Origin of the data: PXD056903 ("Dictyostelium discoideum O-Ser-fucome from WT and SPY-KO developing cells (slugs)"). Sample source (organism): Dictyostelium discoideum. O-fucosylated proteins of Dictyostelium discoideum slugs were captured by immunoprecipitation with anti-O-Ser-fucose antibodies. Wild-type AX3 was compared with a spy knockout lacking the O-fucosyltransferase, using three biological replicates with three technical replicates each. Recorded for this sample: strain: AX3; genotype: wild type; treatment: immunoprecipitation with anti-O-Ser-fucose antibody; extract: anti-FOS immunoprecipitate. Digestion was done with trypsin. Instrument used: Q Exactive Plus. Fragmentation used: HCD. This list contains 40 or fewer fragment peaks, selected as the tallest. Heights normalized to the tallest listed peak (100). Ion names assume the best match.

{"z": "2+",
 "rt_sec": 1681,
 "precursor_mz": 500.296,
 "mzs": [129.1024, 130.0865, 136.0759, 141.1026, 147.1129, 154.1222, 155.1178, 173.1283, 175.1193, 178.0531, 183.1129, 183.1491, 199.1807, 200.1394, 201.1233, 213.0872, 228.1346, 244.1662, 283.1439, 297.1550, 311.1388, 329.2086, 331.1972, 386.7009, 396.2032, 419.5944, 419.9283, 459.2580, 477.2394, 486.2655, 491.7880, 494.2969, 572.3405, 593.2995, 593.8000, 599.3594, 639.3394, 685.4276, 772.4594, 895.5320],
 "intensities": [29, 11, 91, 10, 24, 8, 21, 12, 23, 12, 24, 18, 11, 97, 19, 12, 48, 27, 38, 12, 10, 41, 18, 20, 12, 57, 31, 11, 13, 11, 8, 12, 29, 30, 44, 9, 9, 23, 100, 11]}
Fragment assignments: y1 +K (147.11); y2 +P (244.17); y3 +S (331.20); y4 +Q (459.26); y5 +I (572.34); y6 +I (685.43); y7 +S (772.46); b2 +NL (228.13); y1-H2O (129.10); y1-NH3 (130.09); b3-H2O (297.16); a2 (200.14); prec-NH3++ (491.79)
Peptide call: NLSIIQSPK 99%
Mods: none; Elemental formula: C44H78N12O14; Bonds covered: 7 of 8; From protein: WD40-like domain-containing protein (DDB_G0289701, Q54H52); Position in protein: 421-429; Observed mass: 998.577 Da; Order not shown by the fragments: N1-L2